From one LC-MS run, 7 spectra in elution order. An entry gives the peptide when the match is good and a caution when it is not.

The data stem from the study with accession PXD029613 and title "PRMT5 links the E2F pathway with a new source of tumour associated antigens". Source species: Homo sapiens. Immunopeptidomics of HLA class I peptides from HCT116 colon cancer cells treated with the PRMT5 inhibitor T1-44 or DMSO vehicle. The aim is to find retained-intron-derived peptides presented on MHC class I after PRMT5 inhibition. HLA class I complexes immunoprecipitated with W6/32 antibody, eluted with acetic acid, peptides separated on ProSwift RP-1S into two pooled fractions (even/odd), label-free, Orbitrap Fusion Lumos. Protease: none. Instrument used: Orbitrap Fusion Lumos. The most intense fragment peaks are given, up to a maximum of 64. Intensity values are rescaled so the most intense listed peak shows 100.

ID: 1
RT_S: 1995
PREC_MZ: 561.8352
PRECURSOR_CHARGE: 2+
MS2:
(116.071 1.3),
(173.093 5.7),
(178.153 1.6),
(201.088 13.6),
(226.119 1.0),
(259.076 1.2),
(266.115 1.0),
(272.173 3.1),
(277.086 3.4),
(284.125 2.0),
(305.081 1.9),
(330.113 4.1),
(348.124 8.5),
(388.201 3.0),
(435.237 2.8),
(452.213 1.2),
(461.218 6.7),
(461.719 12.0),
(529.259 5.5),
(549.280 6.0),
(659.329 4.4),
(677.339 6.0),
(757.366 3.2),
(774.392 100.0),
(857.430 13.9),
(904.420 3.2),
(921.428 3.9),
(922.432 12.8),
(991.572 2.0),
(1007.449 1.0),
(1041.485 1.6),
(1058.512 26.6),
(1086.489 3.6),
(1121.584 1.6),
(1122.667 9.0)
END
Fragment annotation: 991.572 is b8 | 1122.667 is precursor
Assignment: HLQDKIQKL - 0.40; else something unlisted - 0.60
Apparently also in the isolation window: AEM(ox)PQNYRP/2 at m/z 561.26, with 116.071 is y1 | 201.088 is b2 | 272.173 is y2 | 348.124 is b3 | 435.237 is y3 | 549.280 is y4 | 677.339 is y5 | 774.392 is y6 | 921.428 is y7

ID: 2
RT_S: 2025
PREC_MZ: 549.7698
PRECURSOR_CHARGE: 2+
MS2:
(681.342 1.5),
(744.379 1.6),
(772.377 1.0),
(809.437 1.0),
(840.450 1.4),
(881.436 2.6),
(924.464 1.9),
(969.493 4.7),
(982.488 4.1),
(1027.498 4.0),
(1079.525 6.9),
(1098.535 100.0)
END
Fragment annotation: 840.450 is y7 | 969.493 is y8 | 772.377 is b6-NH3 | 1098.535 is precursor
Assignment: EERARFYGA - 0.90

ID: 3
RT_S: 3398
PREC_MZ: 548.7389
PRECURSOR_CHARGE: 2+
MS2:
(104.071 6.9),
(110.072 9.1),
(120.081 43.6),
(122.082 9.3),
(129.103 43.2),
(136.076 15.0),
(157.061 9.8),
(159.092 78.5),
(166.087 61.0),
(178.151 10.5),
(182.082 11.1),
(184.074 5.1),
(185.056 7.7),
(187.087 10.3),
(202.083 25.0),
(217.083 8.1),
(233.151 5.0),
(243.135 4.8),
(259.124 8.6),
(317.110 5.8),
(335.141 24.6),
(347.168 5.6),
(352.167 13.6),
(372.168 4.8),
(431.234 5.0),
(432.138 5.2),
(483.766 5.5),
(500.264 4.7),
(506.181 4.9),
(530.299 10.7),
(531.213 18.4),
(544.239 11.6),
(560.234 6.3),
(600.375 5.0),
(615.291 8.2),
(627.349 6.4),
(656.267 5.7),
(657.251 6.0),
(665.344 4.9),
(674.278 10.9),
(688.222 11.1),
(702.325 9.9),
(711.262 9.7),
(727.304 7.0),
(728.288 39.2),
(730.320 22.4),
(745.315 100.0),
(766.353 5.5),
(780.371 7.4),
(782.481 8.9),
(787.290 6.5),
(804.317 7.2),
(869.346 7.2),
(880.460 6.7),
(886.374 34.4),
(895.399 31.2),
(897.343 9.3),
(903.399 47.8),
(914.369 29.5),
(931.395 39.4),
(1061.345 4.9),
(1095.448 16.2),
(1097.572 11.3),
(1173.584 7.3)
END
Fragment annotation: 166.087 is y1 | 352.167 is y2 | 665.344 is y5 | 780.371 is y6 | 895.399 is y7 | 202.083 is b2 | 317.110 is b3 | 432.138 is b4 | 560.234 is b5 | 674.278 is b6 | 745.315 is b7 | 931.395 is b8 | 184.074 is b2-H2O | 185.056 is b2-NH3 | 656.267 is b6-H2O | 657.251 is b6-NH3 | 727.304 is b7-H2O | 728.288 is b7-NH3 | 914.369 is b8-NH3 | 903.399 is a8 | 372.168 is int NAW | 500.264 is int KNAW | 120.081 is immonium F | 159.092 is immonium W
Assignment: SNDDKNAWF - 0.99

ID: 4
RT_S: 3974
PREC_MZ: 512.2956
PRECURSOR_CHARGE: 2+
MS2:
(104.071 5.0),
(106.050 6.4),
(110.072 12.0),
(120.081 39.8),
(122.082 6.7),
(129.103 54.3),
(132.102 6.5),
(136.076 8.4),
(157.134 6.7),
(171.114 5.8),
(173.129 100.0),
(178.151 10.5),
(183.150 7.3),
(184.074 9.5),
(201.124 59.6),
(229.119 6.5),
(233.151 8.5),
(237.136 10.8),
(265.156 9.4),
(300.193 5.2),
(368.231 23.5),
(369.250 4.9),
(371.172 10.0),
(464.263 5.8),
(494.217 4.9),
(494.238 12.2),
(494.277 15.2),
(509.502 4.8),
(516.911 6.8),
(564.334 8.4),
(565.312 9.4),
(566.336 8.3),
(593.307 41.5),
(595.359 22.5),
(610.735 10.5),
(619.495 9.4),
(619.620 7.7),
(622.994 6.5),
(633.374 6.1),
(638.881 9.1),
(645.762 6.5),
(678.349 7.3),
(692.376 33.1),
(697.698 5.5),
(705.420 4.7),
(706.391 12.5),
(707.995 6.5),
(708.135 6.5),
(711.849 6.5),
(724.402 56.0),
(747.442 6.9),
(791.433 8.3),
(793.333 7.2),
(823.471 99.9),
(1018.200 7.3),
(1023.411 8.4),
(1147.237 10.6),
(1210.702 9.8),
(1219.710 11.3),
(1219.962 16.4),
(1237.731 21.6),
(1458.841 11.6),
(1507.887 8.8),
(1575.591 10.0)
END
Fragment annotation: 132.102 is y1 | 368.231 is y3 | 595.359 is y5 | 724.402 is y6 | 823.471 is y7 | 201.124 is b2 | 300.193 is b3 | 706.391 is y6-H2O | 173.129 is a2 | 229.119 is int VE | 237.136 is int HV | 464.263 is int NIHV | 494.238 is int ENIH | 110.072 is immonium H
Assignment: SLVENIHVL - 0.99

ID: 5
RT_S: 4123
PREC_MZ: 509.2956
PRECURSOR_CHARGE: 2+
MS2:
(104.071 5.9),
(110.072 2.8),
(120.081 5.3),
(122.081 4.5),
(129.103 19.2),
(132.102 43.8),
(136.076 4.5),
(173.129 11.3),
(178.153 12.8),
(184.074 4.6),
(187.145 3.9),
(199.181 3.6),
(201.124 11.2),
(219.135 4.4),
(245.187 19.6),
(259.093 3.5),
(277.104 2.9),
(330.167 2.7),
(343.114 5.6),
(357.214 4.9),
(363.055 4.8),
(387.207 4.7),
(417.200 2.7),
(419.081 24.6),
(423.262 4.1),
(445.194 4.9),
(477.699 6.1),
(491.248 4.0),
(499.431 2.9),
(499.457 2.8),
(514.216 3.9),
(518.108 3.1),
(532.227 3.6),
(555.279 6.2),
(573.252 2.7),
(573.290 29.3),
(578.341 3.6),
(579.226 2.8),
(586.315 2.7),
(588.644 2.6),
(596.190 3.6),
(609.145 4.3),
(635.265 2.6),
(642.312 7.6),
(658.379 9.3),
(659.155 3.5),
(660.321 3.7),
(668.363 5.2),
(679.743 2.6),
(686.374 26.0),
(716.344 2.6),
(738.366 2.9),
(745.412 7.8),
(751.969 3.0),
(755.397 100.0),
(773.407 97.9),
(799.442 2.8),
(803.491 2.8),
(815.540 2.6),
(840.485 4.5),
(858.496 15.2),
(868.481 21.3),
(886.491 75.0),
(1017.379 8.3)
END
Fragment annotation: 132.102 is y1 | 245.187 is y2 | 357.214 is b3 | 573.290 is b5 | 686.374 is b6 | 773.407 is b7 | 387.207 is b7^2 | 886.491 is b8 | 555.279 is b5-H2O | 668.363 is b6-H2O | 755.397 is b7-H2O | 868.481 is b8-H2O | 658.379 is a6 | 745.412 is a7 | 858.496 is a8 | 173.129 is int IS-CO | 201.124 is int IS | 330.167 is int LDT | 417.200 is int TDIS | 445.194 is int LDTD
Assignment: KLDTDISLI - 0.99

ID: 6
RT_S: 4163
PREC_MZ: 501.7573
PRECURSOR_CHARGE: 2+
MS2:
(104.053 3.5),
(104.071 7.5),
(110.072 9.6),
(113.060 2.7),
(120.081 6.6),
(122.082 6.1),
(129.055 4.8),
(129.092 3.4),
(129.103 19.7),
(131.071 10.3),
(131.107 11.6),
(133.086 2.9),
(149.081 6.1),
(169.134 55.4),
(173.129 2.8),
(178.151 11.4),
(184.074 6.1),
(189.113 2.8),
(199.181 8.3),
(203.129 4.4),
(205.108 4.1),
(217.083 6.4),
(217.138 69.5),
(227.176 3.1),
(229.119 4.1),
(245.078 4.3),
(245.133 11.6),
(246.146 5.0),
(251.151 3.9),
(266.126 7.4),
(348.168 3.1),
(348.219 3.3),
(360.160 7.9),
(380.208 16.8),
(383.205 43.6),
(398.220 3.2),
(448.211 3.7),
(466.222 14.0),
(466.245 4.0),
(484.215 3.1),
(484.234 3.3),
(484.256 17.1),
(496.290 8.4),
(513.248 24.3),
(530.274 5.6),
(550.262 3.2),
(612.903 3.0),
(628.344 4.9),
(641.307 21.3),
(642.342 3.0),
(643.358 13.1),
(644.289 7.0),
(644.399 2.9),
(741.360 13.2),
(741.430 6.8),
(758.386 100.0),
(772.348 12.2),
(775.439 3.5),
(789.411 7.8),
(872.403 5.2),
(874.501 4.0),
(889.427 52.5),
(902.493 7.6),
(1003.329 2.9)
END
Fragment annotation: 246.146 is y2 | 383.205 is y3 | 496.290 is y4 | 643.358 is y5 | 758.386 is y6 | 889.427 is y7 | 245.133 is b2 | 360.160 is b3 | 229.119 is y2-NH3 | 741.360 is y6-NH3 | 872.403 is y7-NH3 | 217.138 is a2 | 251.151 is int IH | 266.126 is int HQ | 398.220 is int FIH | 513.248 is int DFIH | 104.053 is immonium M | 110.072 is immonium H | 120.081 is immonium F
Assignment: LMDFIHQV - 0.99

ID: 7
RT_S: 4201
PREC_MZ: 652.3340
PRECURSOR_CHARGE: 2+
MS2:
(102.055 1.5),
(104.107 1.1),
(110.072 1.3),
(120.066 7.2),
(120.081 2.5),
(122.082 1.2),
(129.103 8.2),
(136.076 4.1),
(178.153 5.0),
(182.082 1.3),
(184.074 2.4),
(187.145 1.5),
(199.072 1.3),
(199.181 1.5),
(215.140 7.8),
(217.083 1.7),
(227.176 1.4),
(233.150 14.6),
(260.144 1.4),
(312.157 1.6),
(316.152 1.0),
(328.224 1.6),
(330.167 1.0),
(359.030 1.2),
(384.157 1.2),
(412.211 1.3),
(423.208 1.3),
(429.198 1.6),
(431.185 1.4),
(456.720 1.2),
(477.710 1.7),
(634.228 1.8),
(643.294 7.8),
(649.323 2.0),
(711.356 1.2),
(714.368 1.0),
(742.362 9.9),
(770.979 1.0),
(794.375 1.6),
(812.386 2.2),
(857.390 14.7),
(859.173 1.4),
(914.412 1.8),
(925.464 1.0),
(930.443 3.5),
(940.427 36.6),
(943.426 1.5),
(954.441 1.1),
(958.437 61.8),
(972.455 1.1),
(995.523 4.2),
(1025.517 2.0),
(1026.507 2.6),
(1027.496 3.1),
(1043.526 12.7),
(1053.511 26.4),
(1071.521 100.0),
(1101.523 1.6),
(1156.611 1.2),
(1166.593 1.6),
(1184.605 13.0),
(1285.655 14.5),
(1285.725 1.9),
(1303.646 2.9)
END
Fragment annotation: 120.066 is y1 | 233.150 is y2 | 260.144 is b2 | 423.208 is b3 | 643.294 is b5 | 742.362 is b6 | 857.390 is b7 | 429.198 is b7^2 | 958.437 is b8 | 1071.521 is b9 | 1184.605 is b10 | 102.055 is y1-H2O | 215.140 is y2-H2O | 328.224 is y3-H2O | 940.427 is b8-H2O | 1053.511 is b9-H2O | 1166.593 is b10-H2O | 714.368 is a6 | 930.443 is a8 | 1043.526 is a9 | 1156.611 is a10 | 199.072 is int DT-H2O | 199.181 is int LL-CO | 217.083 is int DT | 227.176 is int LL | 312.157 is int DTL-H2O | 316.152 is int VDT | 330.167 is int DTL | 384.157 is int YGY | 136.076 is immonium Y
Assignment: KMYGYVDTLLT - 0.99